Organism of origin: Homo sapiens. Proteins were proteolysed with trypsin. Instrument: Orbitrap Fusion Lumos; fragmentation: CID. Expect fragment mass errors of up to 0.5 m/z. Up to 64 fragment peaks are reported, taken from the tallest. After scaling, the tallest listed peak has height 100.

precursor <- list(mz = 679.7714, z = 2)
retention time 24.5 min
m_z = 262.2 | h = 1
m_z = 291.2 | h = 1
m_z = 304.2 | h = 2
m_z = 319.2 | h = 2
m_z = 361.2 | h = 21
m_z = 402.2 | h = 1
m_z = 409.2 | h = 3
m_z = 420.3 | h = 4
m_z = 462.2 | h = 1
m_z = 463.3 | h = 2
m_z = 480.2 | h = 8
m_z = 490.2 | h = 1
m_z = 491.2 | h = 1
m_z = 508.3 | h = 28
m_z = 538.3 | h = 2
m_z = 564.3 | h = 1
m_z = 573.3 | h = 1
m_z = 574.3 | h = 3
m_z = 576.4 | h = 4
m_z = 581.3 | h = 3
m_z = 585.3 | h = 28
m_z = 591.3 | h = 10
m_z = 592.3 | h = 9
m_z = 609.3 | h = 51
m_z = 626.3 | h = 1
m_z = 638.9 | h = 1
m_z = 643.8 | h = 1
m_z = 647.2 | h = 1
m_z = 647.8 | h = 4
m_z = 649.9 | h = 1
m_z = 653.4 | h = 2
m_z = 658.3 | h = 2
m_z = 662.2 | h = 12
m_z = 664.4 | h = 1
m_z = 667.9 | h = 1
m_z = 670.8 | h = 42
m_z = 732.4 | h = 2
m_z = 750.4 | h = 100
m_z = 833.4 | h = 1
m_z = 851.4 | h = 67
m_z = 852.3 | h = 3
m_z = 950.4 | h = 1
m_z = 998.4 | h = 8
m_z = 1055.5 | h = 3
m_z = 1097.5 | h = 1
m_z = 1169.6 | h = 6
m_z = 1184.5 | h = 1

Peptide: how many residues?
11 residues in total.

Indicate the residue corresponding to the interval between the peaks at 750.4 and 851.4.
The step is 101.0; threonine (T) has residue mass 101.0 and matches it.

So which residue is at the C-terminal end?
R = arginine.

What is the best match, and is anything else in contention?
(ac)-M(ox)NGFTPDEM(ox)SR (99%)

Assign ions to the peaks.
361.2 = b_3, 409.2 = y_3, 480.2 = a_4, 508.3 = b_4, 538.3 = y_4, 576.4 = y_10-18^2, 581.3 = a_5, 585.3 = y_10^2, 591.3 = b_5-18, 609.3 = b_5, 670.8 = parent-18^2, 732.4 = y_6-18, 750.4 = y_6, 851.4 = y_7, 852.3 = y_7 isotope, 998.4 = y_8, 1055.5 = y_9, 1169.6 = y_10, 1184.5 = b_10

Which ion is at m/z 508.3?
What appears at m/z 508.3 is b_4, namely the first 4 residues (MNGF), charge 1+.

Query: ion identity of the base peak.
m/z 750.4 is due to y_6, that is, the last 6 residues (PDEMSR), charge 1+.

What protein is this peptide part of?
Histone deacetylase complex subunit SAP30 (SAP30, O75446), residues 1 to 11.

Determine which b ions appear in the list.
b3, b4, b5 and b10.